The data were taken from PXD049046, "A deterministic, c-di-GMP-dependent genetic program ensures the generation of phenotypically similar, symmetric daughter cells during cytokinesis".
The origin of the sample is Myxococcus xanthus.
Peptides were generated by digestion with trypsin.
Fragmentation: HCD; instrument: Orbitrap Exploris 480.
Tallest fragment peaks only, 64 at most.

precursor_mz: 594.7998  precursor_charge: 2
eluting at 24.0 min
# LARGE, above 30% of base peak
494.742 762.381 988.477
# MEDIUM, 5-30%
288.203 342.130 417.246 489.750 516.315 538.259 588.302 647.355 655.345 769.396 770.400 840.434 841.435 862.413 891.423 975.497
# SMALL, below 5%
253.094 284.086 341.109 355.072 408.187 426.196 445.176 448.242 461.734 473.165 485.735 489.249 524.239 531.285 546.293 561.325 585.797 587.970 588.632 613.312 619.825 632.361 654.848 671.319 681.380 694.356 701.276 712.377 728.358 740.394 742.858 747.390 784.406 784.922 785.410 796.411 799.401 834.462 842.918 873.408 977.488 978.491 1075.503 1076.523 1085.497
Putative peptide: LSPEDMVELR (high, 99%)
Modified residues: none; Molecular formula: C50H85N13O18S; Calculated mass: 1187.5856 Da; Mass error: -0.5 ppm; Bonds covered: 8 of 9; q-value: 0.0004; Residues whose order the peaks leave open: L9-R10
Peak identities: y8²⁺ = 494.742 | y6 = 762.381 | y8 = 988.477 | y7 = 891.423 | y2 = 288.203 | y5 = 647.355 | internal PED = 342.130 | y4 = 516.315 | y3 = 417.246 | y9²⁺ = 538.259 | y8-H2O²⁺ = 485.735 | y9 = 1075.503 | b5-H2O = 524.239 | y7-H2O = 873.408 | precursor-H2O²⁺ = 585.797